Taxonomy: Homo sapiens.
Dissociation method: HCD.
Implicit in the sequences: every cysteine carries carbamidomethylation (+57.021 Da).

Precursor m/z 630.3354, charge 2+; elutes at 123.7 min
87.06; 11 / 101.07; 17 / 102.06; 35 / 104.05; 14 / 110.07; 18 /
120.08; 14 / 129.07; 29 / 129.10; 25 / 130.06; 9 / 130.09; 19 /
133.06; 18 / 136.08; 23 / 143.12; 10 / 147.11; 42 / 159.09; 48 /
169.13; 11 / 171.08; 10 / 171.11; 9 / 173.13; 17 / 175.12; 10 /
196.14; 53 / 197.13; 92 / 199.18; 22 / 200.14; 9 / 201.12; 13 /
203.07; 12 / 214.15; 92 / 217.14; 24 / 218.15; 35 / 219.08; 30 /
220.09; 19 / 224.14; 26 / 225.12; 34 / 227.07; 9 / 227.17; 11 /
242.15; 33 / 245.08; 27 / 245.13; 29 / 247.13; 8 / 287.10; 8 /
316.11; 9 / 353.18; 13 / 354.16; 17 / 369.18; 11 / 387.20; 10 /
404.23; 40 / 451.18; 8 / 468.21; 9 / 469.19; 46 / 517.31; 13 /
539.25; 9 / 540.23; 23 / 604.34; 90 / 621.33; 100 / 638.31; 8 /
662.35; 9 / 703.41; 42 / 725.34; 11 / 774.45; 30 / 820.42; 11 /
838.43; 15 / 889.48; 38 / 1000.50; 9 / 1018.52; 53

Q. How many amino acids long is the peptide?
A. It has 11 residues.

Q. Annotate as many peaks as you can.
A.
ion	m/z
y1+	147.11
y2+	218.15
y3+	404.23
y4+	517.31
y5+	604.34
y6+	703.41
y7+	774.45
y8+	889.48
y9+	1018.52
b2+	242.15
y1-H2O+	129.10
y1-NH3+	130.09
y2-H2O+	200.14
y2-NH3+	201.12
y3-NH3+	387.20
y9-H2O+	1000.50
b2-H2O+	224.14
b2-NH3+	225.12
b3-H2O+	353.18
b3-NH3+	354.16
b4-H2O+	468.21
b4-NH3+	469.19
b5-H2O+	539.25
b5-NH3+	540.23
b6-H2O+	638.31
b7-H2O+	725.34
b8-H2O+	838.43
a1+	101.07
a2+	214.15
precursor-H2O++	621.33
AV-CO internal	143.12
AV internal	171.11
ED-H2O internal	227.07
ED internal	245.08
EDA internal	316.11
imm E	102.06
imm W	159.09

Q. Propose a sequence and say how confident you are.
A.
  QIEDAVSLWAK, probability 0.99

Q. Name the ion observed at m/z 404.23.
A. You are looking at y3+ at m/z 404.23, which corresponds to the last 3 residues (WAK), charge 1+.

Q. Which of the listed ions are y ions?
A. y1, y2, y3, y4, y5, y6, y7, y8 and y9.

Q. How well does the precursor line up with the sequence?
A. The calculated m/z is 630.3352, so the error is +0.4 ppm.